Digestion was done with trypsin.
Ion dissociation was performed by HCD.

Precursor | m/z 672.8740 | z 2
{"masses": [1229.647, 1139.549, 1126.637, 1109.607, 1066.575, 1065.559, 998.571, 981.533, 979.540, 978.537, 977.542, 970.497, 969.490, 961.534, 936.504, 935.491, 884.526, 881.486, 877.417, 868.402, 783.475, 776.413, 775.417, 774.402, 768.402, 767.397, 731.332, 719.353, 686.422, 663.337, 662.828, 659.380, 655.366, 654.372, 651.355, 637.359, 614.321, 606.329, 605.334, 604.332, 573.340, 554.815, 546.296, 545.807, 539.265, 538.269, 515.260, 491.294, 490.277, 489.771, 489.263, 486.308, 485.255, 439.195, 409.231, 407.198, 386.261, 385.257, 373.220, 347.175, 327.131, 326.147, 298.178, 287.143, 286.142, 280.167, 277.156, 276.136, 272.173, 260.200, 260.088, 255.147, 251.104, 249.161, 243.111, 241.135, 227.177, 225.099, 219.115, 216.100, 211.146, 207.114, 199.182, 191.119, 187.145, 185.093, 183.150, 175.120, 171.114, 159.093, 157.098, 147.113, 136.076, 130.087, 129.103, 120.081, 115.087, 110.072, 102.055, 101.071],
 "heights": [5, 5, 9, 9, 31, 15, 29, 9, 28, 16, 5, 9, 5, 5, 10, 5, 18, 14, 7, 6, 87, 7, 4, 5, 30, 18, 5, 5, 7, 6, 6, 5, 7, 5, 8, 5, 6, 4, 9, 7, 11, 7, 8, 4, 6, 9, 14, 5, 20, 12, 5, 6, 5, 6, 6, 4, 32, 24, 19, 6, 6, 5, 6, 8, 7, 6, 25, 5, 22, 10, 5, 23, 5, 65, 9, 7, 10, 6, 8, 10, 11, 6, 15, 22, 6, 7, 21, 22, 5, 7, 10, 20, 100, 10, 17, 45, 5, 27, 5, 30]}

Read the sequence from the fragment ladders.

With a charge of 2+, the precursor at m/z 672.8740 amounts to 1343.733 Da as a neutral molecule.

y series, read from the C-terminus, starting from water plus a proton (19.018):
y1 175.120: +156.102 = R
y3 373.220: +198.100 = a gap (could be P + T, in either order)
y4 486.308: +113.088 = L/I
y5 573.340: +87.032 = S
y6 686.422: +113.082 = L/I
y7 783.475: +97.053 = P
y8 884.526: +101.051 = T
y9 998.571: +114.045 = N
y10 1126.637: +128.066 = Q
From the last y ion to the intact peptide (MH+): 218.10 = a gap (could be A + F, in either order)

Starting from a proton (1.007), the b series reads from the N-terminus:
b2 219.115: +218.108 = a gap (could be A + F, in either order)
b3 347.175: +128.060 = Q

Sequence with mass gaps: [218.108]QNTPLSL[198.100]R. Leu and Ile weigh the same, so both are written L.

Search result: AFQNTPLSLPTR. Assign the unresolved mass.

AF weighs 218.106, for the gap of 218.108.
PT weighs 198.100, for the gap of 198.100.
Total: 1343.720 Da calculated, 1343.733 Da from the precursor.

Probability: 0.95
Fragment ions: y7 783.475 | imm. F 120.081 | imm. Q 101.071 | y9 998.571 | y1 175.120 | a2 191.119 | y3 373.220 | y8 884.526 | y5 573.340 | y9-NH3 981.533 | y10 1126.637 | y10-NH3 1109.607 | b2 219.115 | y10-H2O++ 554.815 | y6 686.422 | y4 486.308 | b3 347.175 | internal PLS-H2O 280.167 | internal PLS 298.178 | y11++ 637.359